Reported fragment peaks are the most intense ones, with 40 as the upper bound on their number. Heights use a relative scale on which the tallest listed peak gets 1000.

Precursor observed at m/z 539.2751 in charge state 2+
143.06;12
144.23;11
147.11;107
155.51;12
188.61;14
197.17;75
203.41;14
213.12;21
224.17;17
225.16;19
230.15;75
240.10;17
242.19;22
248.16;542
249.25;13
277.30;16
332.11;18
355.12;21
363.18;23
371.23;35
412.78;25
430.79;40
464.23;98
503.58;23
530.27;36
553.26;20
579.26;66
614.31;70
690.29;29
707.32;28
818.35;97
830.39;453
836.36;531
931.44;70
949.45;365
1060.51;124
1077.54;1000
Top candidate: KIEQDTDTK, probability 0.99
PTMs: none
Error: +0.6 ppm
Matched intensity: 89%
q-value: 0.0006
Protein match: Insulin-like growth factor 2 mRNA-binding protein 3 (IGF2BP3, O00425)
Position in protein: 301-309
Observed mass: 1076.536 Da
Order not shown by the fragments: none
Assignments:
* 1077.54 = precursor
* 248.16 = y2
* 836.36 = y7
* 830.39 = b7
* 949.45 = y8
* 147.11 = y1
* 464.23 = y4
* 818.35 = y7-H2O
* 230.15 = y2-H2O
* 614.31 = b5
* 931.44 = b8
* 579.26 = y5
* 530.27 = precursor-H2O++
* 371.23 = b3
* 690.29 = y6-NH3
* 707.32 = y6
* 363.18 = y3
* 242.19 = b2
* 225.16 = b2-NH3
* 332.11 = internal DTD
* 224.17 = b2-H2O

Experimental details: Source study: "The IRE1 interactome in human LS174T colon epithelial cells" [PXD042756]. organism=Homo sapiens. Conditions of this sample: strain: LS174T; material: colon epithelial cell line. Proteolytic enzyme: trypsin. Tandem mass spectra were obtained on Q Exactive. The software merged each recognised isotope cluster into one peak at charge 1.